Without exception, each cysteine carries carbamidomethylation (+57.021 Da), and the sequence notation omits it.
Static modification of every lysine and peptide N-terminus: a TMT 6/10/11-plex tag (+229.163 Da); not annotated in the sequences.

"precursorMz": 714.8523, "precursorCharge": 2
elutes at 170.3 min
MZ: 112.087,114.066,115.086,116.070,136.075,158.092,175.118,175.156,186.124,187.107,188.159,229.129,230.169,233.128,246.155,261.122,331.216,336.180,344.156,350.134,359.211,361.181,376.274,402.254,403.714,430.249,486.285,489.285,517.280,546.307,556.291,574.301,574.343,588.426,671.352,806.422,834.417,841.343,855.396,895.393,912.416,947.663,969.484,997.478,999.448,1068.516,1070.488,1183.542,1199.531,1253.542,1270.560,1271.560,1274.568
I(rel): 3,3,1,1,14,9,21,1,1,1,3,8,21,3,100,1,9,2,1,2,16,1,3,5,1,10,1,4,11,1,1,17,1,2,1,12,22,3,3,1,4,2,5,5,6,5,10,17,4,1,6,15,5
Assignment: EASGPYYADAR [99%]
Modifications: only the fixed ones; Monoisotopic mass: 1427.6884 Da; Precursor error: +1.2 ppm; Cleavages seen: 10 of 10; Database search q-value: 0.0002; Protein: Nephrocystin 3-like N-terminal domain-containing protein (CHLRE_12g512750v5, A0A2K3D2H6); Residues: 1149-1159; Precursor neutral mass: 1427.690 Da
Fragment matches:
y_1 +R 175.118
y_2 +A 246.155
y_3 +D 361.181
y_7 855.396
y_8 +G 912.416
y_9 +S 999.448
y_10 +A 1070.488
b_1 +E 359.211
b_2 +A 430.249
b_3 +S 517.280
b_4 +G 574.301
b_5 +P 671.352
b_6 +Y 834.417
b_7 +Y 997.478
b_8 +A 1068.516
b_9 +D 1183.542
y_1-NH3 158.092
y_2-NH3 229.129
y_3-NH3 344.156
y_8-NH3 895.393
b_4-H2O 556.291
a_1 331.216
a_2 402.254
a_3 489.285
a_4 546.307
a_6 806.422
a_7 969.484
internal PY-CO 233.128
internal PY 261.122
internal YAD 350.134
immonium R-NH3 112.087
immonium Y 136.075
tag ion 230.169

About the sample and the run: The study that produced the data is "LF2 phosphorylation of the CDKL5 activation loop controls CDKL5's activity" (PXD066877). The sample originates from Chlamydomonas reinhardtii. Flagella proteins separated by SDS-PAGE, in-gel trypsin digestion, TMT 6-plex labelling, high-pH reversed-phase fractionation (8 fractions) or Fe-NTA phosphopeptide enrichment; nanoLC C18 on Q Exactive Plus or Orbitrap Fusion. Sample details: method: TMT 6-plex, Q Exactive Plus. The proteins were cleaved with trypsin. Fragmented using HCD.